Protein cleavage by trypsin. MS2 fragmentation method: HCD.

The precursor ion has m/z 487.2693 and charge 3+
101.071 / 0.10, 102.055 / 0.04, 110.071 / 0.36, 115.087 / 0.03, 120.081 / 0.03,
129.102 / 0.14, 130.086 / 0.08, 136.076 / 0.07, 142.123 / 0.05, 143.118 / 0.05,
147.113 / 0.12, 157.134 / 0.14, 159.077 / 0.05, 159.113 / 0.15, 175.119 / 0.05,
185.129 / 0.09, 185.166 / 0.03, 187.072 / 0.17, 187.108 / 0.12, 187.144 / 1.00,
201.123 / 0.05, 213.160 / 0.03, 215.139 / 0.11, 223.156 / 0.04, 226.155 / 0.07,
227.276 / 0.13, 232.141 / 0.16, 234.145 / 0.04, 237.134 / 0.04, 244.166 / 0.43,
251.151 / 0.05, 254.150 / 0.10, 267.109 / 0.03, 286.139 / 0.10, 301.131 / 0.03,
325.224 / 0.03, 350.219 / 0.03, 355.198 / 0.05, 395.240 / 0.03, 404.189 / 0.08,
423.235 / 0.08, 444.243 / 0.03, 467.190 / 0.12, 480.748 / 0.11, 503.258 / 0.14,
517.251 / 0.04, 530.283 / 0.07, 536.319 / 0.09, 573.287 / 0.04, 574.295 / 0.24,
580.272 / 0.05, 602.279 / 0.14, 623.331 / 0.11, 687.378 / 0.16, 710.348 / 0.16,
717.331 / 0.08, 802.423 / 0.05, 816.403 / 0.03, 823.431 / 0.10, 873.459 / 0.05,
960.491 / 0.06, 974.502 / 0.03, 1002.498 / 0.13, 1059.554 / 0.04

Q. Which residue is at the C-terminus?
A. Lysine, K.

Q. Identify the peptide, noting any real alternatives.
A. TLSVVHLHEAEPK
Certainty: 99%

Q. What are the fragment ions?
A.
102.06,imm E
110.07,imm H
129.10,y(1)-18
130.09,y(1)-17
147.11,y(1)
187.11,y(3)(2+)
187.14,a(2)
201.12,int LS
215.14,b(2)
223.16,int HL-28
226.16,y(2)-18
237.13,int VH
244.17,y(2)
251.15,int HL
267.11,int HE
350.22,int VHL
355.20,y(3)-18
423.24,int SVVH
444.24,y(4)
467.19,int HEAE
480.75,y(8)(2+)
517.25,int HLHE
530.28,y(9)(2+)
573.29,y(5)
623.33,y(11)(2+)
710.35,y(6)
823.43,y(7)
960.49,y(8)
1059.55,y(9)